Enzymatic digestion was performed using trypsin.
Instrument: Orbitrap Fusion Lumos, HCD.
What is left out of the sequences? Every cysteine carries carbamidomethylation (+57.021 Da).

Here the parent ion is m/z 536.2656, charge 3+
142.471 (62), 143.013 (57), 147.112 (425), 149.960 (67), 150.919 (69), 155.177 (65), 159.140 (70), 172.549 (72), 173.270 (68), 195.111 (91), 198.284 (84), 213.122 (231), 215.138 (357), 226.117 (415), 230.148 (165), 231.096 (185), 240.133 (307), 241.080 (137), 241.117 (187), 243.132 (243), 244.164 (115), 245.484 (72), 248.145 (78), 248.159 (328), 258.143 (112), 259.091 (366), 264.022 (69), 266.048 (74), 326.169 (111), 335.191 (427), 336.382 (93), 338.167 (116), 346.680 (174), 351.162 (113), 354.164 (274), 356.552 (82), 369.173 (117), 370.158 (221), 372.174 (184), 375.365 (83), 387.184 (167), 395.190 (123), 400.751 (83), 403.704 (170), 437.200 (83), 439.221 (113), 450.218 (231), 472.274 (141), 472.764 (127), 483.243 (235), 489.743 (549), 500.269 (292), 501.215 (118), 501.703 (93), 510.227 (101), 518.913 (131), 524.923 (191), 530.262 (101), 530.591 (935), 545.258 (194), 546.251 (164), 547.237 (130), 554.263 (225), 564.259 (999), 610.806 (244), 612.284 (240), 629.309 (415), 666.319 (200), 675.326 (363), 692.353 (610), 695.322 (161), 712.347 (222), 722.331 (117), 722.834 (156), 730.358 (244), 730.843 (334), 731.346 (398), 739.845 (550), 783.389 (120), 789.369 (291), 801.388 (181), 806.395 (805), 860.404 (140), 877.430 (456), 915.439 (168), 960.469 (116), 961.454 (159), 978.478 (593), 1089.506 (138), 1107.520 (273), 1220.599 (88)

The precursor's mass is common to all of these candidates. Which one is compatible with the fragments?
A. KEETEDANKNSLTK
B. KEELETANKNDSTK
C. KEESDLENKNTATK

Answer: B
Series b and y, matched ions: 9 for A, 27 for B and 9 for C.

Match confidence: 99%
Peak annotations: y1+ 147.11 | int EL-CO 215.14 | a2+ 230.15 | int ET 231.10 | b2-H2O+ 240.13 | int EE-H2O 241.08 | b2-NH3+ 241.12 | int EL 243.13 | y2+ 248.16 | b2+ 258.14 | int EE 259.09 | y3+ 335.19 | y6-NH3++ 338.17 | y6++ 346.68 | int EEL-H2O 354.16 | b3-H2O+ 369.17 | b3-NH3+ 370.16 | int EEL 372.17 | b3+ 387.18 | y7-NH3++ 395.19 | y7++ 403.70 | y8++ 439.22 | y4+ 450.22 | a4+ 472.27 | b4-NH3+ 483.24 | y9++ 489.74 | b4+ 500.27 | int EELE 501.22 | prec-H2O+++ 530.26 | prec-NH3+++ 530.59 | y10-H2O++ 545.26 | y5-H2O+ 546.25 | y5-NH3+ 547.24 | y10++ 554.26 | y5+ 564.26 | y11++ 610.81 | b5-NH3+ 612.28 | b5+ 629.31 | y12-H2O++ 666.32 | y12++ 675.33 | y6+ 692.35 | b6-H2O+ 712.35 | b13-NH3++ 722.33 | b13-NH3++ 13C 722.83 | b6+ 730.36 | b13++ 730.84 | b13++ 13C 731.35 | y13++ 739.85 | b7-H2O+ 783.39 | y7-NH3+ 789.37 | b7+ 801.39 | y7+ 806.40 | y8-NH3+ 860.40 | y8+ 877.43 | b8+ 915.44 | y9-H2O+ 960.47 | y9-NH3+ 961.45 | y9+ 978.48 | y10-H2O+ 1089.51 | y10+ 1107.52 | y11+ 1220.60